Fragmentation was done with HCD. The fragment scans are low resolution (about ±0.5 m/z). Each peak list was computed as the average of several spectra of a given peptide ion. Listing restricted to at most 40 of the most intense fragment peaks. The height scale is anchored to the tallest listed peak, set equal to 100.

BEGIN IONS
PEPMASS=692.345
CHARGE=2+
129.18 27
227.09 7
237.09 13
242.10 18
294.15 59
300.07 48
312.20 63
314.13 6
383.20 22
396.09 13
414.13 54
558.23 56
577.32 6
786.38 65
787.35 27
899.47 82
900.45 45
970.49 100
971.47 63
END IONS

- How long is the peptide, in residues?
  It has 11 residues.

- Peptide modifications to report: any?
  No, there is none to report.

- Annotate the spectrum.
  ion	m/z
y1-H2O	129.18
y2	294.15
b3-H2O	396.09
b3	414.13
y4	558.23
y6	786.38
y6 iso1	787.35
y7	899.47
y7 iso1	900.45
y8	970.49
y8 iso1	971.47

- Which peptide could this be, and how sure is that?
  SYYALDITYFK
Probability: 99%
Next best: none

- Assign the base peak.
  The ion at m/z 970.49 is y8, corresponding to the last 8 residues (ALDITYFK), charge 1+.